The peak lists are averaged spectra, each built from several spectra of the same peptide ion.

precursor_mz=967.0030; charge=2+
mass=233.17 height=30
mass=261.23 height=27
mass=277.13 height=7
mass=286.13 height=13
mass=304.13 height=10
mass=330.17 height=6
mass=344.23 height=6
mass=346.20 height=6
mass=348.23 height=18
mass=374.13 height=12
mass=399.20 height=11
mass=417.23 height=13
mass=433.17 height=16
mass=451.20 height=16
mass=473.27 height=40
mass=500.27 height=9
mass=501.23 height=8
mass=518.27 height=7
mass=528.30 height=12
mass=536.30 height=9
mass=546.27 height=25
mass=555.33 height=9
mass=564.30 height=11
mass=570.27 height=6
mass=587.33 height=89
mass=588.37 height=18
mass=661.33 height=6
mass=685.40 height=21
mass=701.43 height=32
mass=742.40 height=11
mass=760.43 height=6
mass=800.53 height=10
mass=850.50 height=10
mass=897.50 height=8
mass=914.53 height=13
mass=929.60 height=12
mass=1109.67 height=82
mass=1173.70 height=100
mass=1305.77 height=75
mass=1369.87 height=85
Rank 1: FISSEPVPM[+15.9949]EVIDNVIK
ID confidence: 0.99
Formula: C87H141N19O28S; Share of listed intensity explained: 64%; Protein's organism: Rattus norvegicus
Interpreted peaks: 1173.70 y(10); 587.33 y(10)++; 1369.87 y(12); 473.27 y(4); 701.43 y(6); 233.17 a(2); 261.23 b(2); 546.27 b(5)-H2O; 685.40 y(12)++; 348.23 b(3); 588.37 y(5); 417.23 b(4)-H2O; 929.60 y(8); 742.40 b(7)-H2O; 564.30 b(5); 800.53 y(7); 536.30 a(5); 760.43 b(7); 330.17 b(3)-H2O; 570.27 y(5)-H2O; 661.33 b(6)

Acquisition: Source species: Rattus norvegicus. The method of fragmentation was CID. Low-resolution MS/MS; allow 0.5 m/z on fragment masses.